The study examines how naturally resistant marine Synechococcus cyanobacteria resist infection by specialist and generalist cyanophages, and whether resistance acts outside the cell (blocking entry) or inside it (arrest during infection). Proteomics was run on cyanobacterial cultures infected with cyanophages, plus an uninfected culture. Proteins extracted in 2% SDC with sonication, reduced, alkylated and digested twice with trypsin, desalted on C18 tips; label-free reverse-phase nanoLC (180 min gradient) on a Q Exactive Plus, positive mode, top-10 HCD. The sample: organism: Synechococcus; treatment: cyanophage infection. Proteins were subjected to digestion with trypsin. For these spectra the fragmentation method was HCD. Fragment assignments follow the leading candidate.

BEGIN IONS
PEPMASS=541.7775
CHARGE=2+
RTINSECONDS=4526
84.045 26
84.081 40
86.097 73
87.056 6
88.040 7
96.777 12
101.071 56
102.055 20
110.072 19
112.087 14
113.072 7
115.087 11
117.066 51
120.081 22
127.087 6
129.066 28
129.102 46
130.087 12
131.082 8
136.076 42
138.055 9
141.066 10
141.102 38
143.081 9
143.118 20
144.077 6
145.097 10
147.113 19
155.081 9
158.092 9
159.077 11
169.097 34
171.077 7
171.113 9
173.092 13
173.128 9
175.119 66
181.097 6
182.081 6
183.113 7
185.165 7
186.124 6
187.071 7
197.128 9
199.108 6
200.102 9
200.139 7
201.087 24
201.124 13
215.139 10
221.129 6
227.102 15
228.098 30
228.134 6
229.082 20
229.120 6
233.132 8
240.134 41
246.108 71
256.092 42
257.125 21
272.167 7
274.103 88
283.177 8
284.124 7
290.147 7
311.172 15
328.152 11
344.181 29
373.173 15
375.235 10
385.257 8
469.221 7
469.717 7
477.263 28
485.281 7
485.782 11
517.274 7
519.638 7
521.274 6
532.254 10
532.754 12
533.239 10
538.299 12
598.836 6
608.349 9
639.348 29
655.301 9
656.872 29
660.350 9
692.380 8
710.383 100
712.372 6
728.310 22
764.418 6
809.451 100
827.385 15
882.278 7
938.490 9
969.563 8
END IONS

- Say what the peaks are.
  710.38: y6, 809.45: y7, 274.10: b2, 246.11: a2, 175.12: y1, 117.07: a1, 136.08: Y immonium, 256.09: b2-H2O, 639.35: y5, 84.05: E-H2O immonium, 102.06: E immonium, 373.17: b3, 311.17: y5-H2O 2+, 112.09: R-NH3 immonium, 538.30: y4, 375.24: y3, 158.09: y1-NH3, 938.49: y8, 692.38: y6-H2O, 521.27: y4-NH3

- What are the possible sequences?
  1. [+57.0215]-SEVATYTVR | 85%
2. another sequence or form | 15%

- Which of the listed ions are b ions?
  b2 and b3.